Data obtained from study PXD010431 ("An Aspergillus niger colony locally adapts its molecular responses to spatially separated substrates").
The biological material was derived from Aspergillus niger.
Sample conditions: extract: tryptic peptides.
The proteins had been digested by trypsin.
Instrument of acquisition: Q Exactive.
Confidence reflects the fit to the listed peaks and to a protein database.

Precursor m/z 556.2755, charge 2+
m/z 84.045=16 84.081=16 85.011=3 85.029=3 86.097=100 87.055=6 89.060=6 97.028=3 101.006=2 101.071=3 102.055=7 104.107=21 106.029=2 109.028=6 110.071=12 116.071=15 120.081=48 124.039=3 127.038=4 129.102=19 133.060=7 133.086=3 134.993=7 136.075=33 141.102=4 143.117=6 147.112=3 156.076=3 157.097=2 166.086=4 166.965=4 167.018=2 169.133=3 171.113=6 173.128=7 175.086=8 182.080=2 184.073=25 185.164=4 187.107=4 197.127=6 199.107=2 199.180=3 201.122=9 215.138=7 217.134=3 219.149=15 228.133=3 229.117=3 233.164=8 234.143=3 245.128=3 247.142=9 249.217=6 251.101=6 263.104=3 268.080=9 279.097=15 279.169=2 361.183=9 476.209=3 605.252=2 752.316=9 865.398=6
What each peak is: 361.183 is y3+, 476.209 is y4+, 605.252 is y5+, 752.316 is y6+, 865.398 is y7+, 247.142 is b2+, 219.149 is a2+, 84.045 is imm. E-H2O, 86.097 is imm. L/I, 102.055 is imm. E, 120.081 is imm. F
Suggested sequence: VFLFEDGRE
Chance of being right: 70%
Lower-ranked matches: something unlisted (confidence 30%)
Precursor neutral mass: 1110.536 Da